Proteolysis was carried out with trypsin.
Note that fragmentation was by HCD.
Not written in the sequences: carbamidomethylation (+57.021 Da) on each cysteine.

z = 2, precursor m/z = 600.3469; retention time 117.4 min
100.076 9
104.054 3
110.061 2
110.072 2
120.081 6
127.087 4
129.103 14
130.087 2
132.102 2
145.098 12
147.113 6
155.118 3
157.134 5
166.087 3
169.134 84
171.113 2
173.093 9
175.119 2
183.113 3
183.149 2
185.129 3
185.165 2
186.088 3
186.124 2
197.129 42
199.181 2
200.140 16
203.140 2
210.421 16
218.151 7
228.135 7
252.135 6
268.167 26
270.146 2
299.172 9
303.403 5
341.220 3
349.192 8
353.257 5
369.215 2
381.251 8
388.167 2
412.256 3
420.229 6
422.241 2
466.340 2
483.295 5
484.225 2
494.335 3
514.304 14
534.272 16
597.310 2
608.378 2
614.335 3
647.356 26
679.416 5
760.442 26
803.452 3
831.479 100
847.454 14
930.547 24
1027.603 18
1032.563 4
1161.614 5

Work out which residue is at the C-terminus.
Lysine, written K.

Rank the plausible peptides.
ATPVALLNAMAK (confident, 99%)

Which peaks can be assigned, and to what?
104.054	M immonium
129.103	y1-H2O
130.087	y1-NH3
145.098	a2
147.113	y1
157.134	int AL-CO
169.134	int PV-CO
171.113	int VA
173.093	b2
185.129	int AL
186.088	int NA
197.129	int PV
200.140	y2-H2O
218.151	y2
228.135	int LN
252.135	b3-H2O
268.167	int PVA
270.146	b3
299.172	int LNA
341.220	a4
349.192	y3
369.215	b4
381.251	int PVAL
388.167	int NAMA
412.256	int ALLN
420.229	y4
422.241	b5-H2O
494.335	int PVALL
514.304	y10^2+
534.272	y5
608.378	int PVALLN
647.356	y6
760.442	y7
831.479	y8
930.547	y9
1027.603	y10

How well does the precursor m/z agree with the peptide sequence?
The expected m/z is 600.3445, making the error +4.1 ppm.

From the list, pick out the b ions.
b2, b3 and b4.

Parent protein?
GM14349p (anon-WO0153538.36, Q9VAC1), residues 71 to 82.

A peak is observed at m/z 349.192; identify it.
The peak at m/z 349.192 comes from y3, that is, the last 3 residues (MAK), charge 1+.